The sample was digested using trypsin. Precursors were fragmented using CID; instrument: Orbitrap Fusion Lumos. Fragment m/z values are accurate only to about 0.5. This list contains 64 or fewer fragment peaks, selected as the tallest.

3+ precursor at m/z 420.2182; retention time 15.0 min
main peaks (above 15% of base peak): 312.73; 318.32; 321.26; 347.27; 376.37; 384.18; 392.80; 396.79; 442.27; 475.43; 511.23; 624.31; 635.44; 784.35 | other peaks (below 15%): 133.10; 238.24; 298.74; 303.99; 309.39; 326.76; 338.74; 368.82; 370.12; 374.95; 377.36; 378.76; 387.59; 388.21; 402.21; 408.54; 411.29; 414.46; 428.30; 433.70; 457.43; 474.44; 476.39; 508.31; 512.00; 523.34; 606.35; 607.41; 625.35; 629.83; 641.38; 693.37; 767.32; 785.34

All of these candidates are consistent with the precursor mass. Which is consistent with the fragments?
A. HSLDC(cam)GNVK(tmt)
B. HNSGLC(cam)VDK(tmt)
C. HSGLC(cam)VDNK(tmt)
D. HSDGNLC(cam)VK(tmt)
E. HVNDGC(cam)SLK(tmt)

(D)
Matching the b and y ions to the spectrum gives 6 for A, 4 for B, 2 for C, 13 for D and 6 for E.

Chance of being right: 98%
Peak annotations: {"238.24": "y2(2+)", "312.73": "b6(2+)", "318.32": "y3(2+)", "374.95": "y4(2+)", "376.37": "y1", "377.36": "y1 isotope", "392.80": "b7(2+)", "414.46": "precursor-18(3+)", "442.27": "b8(2+)", "475.43": "y2", "476.39": "y2 isotope", "511.23": "b5", "606.35": "b6-18", "624.31": "b6", "625.35": "b6 isotope", "635.44": "y3", "784.35": "b7", "785.34": "b7 isotope"}